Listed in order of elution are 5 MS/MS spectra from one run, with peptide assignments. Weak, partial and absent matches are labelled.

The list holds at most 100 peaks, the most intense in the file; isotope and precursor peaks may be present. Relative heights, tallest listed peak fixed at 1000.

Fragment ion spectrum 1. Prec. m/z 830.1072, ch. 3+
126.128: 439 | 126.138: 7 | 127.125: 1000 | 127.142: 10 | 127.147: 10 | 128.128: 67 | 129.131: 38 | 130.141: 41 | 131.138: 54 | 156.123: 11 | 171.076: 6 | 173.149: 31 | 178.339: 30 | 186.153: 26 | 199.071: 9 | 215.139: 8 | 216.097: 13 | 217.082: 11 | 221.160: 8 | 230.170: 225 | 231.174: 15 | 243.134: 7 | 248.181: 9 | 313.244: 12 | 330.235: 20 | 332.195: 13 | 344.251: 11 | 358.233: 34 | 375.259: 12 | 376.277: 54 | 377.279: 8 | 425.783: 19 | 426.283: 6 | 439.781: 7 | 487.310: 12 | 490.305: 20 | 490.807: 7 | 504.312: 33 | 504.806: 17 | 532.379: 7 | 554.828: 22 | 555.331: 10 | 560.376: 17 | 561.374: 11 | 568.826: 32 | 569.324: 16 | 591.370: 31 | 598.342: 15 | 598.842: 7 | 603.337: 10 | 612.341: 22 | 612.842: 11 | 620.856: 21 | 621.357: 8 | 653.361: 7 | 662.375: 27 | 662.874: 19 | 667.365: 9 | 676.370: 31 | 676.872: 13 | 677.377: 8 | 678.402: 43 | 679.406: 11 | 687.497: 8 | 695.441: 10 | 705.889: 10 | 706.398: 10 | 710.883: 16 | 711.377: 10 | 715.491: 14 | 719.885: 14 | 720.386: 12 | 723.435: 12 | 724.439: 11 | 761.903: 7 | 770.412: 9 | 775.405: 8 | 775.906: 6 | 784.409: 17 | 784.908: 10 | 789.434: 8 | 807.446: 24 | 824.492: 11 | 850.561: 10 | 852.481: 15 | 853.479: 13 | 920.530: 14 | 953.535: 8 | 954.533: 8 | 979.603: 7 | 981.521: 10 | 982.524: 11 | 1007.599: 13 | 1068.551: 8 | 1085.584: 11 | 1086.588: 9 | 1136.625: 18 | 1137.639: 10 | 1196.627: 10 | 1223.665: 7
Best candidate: (tmt)-QK(tmt)YEESQSELESSQK(tmt) via the M+1 peak, strong
Intensity explained: 77%
Ion assignments: 376.277 = y1, 591.370 = y3, 678.402 = y4, 807.446 = y5, 920.530 = y6, 358.233 = b1, 715.491 = b2, 439.781 = b3 2+, 1007.599 = b4, 568.826 = b5 2+, 1223.665 = b6, 612.341 = b6 2+, 676.370 = b7 2+, 719.885 = b8 2+, 784.409 = b9 2+, 487.310 = y2-NH3, 789.434 = y5-H2O, 603.337 = b6-H2O 2+, 667.365 = b7-H2O 2+, 710.883 = b8-H2O 2+, 775.405 = b9-H2O 2+, 330.235 = a1, 687.497 = a2, 850.561 = a3, 979.603 = a4, 230.170 = cleaved tag, 126.128 = reporter, 127.125 = reporter, 128.128 = reporter, 129.131 = reporter, 130.141 = reporter, 131.138 = reporter, 231.174 = cleaved tag iso1, 377.279 = y1 iso1, 569.324 = b5 2+ iso1, 612.842 = b6 2+ iso1, 676.872 = b7 2+ iso1, 677.377 = b7 2+ iso2, 679.406 = y4 iso1, 720.386 = b8 2+ iso1, 775.906 = b9-H2O 2+ iso1, 784.908 = b9 2+ iso1

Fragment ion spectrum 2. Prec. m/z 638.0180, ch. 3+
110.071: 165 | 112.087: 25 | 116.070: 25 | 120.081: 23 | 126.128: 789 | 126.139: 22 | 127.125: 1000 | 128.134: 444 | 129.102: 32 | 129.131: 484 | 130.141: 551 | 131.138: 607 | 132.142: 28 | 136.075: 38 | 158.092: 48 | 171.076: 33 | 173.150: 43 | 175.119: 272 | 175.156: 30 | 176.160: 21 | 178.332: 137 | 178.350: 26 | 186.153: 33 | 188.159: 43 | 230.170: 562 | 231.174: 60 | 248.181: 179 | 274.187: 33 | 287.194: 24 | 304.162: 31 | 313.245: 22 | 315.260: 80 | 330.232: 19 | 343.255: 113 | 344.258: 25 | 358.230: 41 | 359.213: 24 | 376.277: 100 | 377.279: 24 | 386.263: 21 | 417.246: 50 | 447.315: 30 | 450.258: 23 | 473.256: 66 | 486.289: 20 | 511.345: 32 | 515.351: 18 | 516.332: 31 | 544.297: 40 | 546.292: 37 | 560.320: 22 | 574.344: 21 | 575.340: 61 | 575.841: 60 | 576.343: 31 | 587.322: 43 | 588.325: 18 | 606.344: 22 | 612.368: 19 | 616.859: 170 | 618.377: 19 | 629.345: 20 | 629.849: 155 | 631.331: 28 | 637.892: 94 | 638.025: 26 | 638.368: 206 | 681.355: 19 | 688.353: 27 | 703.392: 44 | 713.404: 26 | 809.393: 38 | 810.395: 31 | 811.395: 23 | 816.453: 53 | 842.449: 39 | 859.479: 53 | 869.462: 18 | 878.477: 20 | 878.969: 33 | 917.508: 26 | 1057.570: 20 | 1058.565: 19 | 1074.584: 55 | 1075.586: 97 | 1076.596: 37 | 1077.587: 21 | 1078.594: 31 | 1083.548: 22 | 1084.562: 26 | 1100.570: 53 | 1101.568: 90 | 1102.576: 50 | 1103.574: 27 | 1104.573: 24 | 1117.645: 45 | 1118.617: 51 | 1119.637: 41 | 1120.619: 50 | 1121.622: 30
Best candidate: (tmt)-QDASGQSLESFK(tmt)R via the M+1 peak, very strong
Intensity explained: 58% | Protein: Myosin-binding protein C, fast-type (MYBPC2, Q14324)
Ion assignments: 175.119 = y1, 358.230 = b1, 473.256 = b2, 544.297 = b3, 631.331 = b4, 688.353 = b5, 158.092 = y1-NH3, 515.351 = y2-NH3, 878.477 = y5-NH3, 1078.594 = y7-NH3, 330.232 = a1, 112.087 = imm. R-NH3, 120.081 = imm. F, 230.170 = cleaved tag, 126.128 = reporter, 127.125 = reporter, 128.134 = reporter, 129.131 = reporter, 130.141 = reporter, 131.138 = reporter, 132.142 = reporter iso1, 231.174 = cleaved tag iso1

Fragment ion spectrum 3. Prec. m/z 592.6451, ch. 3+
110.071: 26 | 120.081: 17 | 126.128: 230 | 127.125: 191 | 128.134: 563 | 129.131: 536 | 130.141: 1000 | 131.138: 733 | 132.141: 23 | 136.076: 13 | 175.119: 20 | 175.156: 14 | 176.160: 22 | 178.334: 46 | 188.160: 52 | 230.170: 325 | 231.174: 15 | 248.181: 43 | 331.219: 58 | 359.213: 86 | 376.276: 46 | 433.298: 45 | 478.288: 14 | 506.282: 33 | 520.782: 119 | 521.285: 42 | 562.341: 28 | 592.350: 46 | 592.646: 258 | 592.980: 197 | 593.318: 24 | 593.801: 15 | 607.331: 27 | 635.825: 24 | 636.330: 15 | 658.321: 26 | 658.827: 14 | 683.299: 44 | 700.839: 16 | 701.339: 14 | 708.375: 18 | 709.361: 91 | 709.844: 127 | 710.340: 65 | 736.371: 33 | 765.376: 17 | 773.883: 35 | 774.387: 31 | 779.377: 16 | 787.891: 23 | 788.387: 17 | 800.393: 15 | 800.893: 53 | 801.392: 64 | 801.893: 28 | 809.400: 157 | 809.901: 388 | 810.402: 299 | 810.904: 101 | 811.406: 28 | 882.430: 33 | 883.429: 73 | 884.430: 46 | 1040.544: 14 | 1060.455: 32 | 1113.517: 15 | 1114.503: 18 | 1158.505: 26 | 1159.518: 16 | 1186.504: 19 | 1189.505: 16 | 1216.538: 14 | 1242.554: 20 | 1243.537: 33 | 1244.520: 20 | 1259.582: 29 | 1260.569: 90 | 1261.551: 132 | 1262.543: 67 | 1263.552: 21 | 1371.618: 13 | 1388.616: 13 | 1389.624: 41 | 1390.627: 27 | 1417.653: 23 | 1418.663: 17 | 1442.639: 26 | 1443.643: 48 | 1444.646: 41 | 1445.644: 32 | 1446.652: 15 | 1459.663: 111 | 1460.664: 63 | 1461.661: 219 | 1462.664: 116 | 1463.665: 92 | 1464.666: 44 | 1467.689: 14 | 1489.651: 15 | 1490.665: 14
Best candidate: (tmt)-EFTESQLQEGK(tmt), carrying a sodium ion in place of a proton (+21.982 Da) at an undetermined site, strong
Protein: Transgelin (TAGLN, Q01995)
Ion assignments: 376.276 = y1, 433.298 = y2, 1040.544 = y7, 520.782 = y7 2+, 635.825 = y9 2+, 709.361 = y10 2+, 359.213 = b1, 506.282 = b2, 607.331 = b3, 736.371 = b4, 700.839 = y10-NH3 2+, 331.219 = a1, 478.288 = a2, 708.375 = a4, 592.646 = precursor 3+, 120.081 = imm. F, 230.170 = cleaved tag, 126.128 = reporter, 127.125 = reporter, 128.134 = reporter, 129.131 = reporter, 130.141 = reporter, 131.138 = reporter, 132.141 = reporter iso1, 231.174 = cleaved tag iso1, 521.285 = y7 2+ iso1, 592.980 = precursor 3+ iso1, 593.318 = precursor 3+ iso2, 636.330 = y9 2+ iso1, 701.339 = y10-NH3 2+ iso1

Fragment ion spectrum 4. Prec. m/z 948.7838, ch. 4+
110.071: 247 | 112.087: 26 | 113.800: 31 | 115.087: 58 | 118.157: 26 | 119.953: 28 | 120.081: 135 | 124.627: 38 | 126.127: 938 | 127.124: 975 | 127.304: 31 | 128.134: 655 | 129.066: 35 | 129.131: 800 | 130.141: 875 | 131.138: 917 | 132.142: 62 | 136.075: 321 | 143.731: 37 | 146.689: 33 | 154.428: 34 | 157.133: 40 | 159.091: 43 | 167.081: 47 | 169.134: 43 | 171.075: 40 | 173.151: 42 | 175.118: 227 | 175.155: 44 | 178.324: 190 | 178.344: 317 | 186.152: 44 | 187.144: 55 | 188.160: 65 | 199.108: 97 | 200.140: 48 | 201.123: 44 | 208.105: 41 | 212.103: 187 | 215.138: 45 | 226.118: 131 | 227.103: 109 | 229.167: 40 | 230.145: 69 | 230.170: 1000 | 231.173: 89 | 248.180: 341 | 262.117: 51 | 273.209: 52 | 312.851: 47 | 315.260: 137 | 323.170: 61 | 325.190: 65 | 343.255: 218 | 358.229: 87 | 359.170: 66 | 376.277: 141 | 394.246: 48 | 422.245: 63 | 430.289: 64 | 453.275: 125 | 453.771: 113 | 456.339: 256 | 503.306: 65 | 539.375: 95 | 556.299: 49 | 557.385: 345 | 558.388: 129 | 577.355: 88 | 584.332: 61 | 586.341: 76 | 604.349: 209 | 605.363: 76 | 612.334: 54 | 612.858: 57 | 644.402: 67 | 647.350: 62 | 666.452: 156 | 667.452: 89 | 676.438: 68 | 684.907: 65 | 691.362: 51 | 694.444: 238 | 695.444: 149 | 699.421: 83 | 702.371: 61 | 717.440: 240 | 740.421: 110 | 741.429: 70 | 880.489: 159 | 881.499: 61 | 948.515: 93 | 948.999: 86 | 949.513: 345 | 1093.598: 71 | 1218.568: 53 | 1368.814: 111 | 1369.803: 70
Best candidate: (tmt)-SSVTLYVNAPEPPQVLQELQPVTVQSGK(tmt)PAR via the M+1 peak, weak
Ion assignments: 175.118 = y1, 1368.814 = y11, 684.907 = y11 2+, 503.306 = b3, 604.349 = b4, 717.440 = b5, 880.489 = b6, 1093.598 = b8, 740.421 = y12-NH3 2+, 586.341 = b4-H2O, 699.421 = b5-H2O, 323.170 = int(PPQ), 612.334 = int(PVTVQS), 112.087 = imm. R-NH3, 136.075 = imm. Y, 230.170 = cleaved tag, 126.127 = reporter, 127.124 = reporter, 128.134 = reporter, 129.131 = reporter, 130.141 = reporter, 131.138 = reporter, 132.142 = reporter iso1, 231.173 = cleaved tag iso1, 881.499 = b6 iso1

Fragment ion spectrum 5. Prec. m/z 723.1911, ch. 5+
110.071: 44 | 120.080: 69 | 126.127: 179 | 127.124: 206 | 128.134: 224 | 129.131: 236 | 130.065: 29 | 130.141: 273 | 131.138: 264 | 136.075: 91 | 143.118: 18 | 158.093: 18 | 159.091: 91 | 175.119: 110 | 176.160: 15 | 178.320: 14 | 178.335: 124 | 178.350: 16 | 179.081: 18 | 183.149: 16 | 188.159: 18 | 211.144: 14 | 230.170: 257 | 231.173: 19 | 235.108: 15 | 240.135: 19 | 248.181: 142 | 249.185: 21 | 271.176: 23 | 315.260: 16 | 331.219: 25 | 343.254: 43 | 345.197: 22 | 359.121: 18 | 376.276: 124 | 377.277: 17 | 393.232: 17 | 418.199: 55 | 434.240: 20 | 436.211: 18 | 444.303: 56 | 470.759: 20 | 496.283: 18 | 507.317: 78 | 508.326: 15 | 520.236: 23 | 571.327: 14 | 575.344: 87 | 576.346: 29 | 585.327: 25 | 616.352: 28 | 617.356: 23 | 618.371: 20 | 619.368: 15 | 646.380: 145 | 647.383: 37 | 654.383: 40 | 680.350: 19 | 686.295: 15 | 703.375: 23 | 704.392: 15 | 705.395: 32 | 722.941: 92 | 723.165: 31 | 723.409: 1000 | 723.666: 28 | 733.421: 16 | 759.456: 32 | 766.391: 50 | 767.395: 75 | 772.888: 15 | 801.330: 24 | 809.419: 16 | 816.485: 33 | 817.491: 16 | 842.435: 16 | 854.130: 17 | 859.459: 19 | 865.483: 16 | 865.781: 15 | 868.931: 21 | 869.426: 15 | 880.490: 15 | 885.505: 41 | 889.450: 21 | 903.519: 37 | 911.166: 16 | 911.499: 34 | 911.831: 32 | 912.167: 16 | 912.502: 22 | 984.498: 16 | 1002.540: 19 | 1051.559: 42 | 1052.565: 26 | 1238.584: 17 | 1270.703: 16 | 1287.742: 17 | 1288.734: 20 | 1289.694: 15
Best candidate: (tmt)-TLMALGSLAVTK(tmt)NDGHYRGDPNWFMK(tmt) via the M+2 peak, moderate or (tmt)-TLMALGSLAVTK(tmt)N(deam)DGHYRGDPNWFMK(tmt) via the M+1 peak, very weak
Deamidation and a 13C precursor both add about 1 Da.
Protein: Transgelin (TAGLN, Q01995)
Ion assignments for the leading candidate: 376.276 = y1, 507.317 = y2, 654.383 = y3, 1051.559 = y6, 868.931 = y12 2+, 331.219 = b1, 444.303 = b2, 575.344 = b3, 646.380 = b4, 816.485 = b6, 903.519 = b7, 885.505 = b7-H2O, 110.071 = imm. H, 120.080 = imm. F, 136.075 = imm. Y, 159.091 = imm. W, 230.170 = cleaved tag, 126.127 = reporter, 127.124 = reporter, 128.134 = reporter, 129.131 = reporter, 130.141 = reporter, 131.138 = reporter, 231.173 = cleaved tag iso1, 377.277 = y1 iso1, 576.346 = b3 iso1, 647.383 = b4 iso1, 817.491 = b6 iso1, 869.426 = y12 2+ iso1, 1052.565 = y6 iso1

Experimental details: Sample source (organism): Homo sapiens. The study screens proteins in lower extremity arteries from patients with type 2 diabetes and from non-diabetic controls to find therapeutic targets for diabetic vascular complications. Three diabetic and three control artery samples, obtained at amputation, were labelled with a 6-plex TMT and measured together in repeated injections. The sample: material: lower extremity artery. Protein cleavage by trypsin. Which instrument and fragmentation? TripleTOF 5600 and HCD.